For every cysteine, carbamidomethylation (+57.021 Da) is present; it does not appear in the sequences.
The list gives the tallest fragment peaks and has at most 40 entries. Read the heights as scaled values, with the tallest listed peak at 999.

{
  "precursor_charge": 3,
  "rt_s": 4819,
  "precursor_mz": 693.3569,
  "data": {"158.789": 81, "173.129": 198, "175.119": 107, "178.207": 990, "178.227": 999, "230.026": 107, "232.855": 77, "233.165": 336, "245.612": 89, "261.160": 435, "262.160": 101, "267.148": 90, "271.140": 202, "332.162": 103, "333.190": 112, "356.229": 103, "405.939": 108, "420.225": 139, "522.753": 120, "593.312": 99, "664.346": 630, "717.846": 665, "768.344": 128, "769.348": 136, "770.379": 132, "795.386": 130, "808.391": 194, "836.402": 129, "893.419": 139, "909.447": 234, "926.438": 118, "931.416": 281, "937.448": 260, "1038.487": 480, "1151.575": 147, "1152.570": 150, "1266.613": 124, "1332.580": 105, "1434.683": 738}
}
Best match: LFVGNLPADITEDEFK[GG]R
Confidence in the match: confident
Alternatives: none
PTMs: a diglycine remnant of ubiquitin on K16
Formula: C93H144N24O30
Theoretical neutral mass: 2077.0480 Da
Matched intensity: 43%
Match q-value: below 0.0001
Protein: Splicing factor, proline- and glutamine-rich (SFPQ, P23246)
Location: 299-315
Neutral mass: 2077.049 Da
Order taken from the database: L1-F2, V3-L6, P7-A8, D13-K16
What each peak is: 175.119 is y1, 233.165 is a2, 261.160 is b2, 271.140 is internal VGN, 717.846 is y11²⁺, 808.391 is y5, 909.447 is y15²⁺, 937.448 is y6, 1038.487 is y7, 1151.575 is y8, 1152.570 is y8 isotope, 1266.613 is y9, 1434.683 is y11

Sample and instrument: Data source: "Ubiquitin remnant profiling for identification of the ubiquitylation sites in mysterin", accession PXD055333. The sample is from Homo sapiens. Conditions of this sample: strain: HEK293T; material: cells; genotype: mysterin wild type overexpression; extract: K-ε-GG ubiquitin remnant peptide enrichment. The peptides come from proteins digested with trypsin. Spectra from Orbitrap Fusion Lumos, fragmentation method HCD.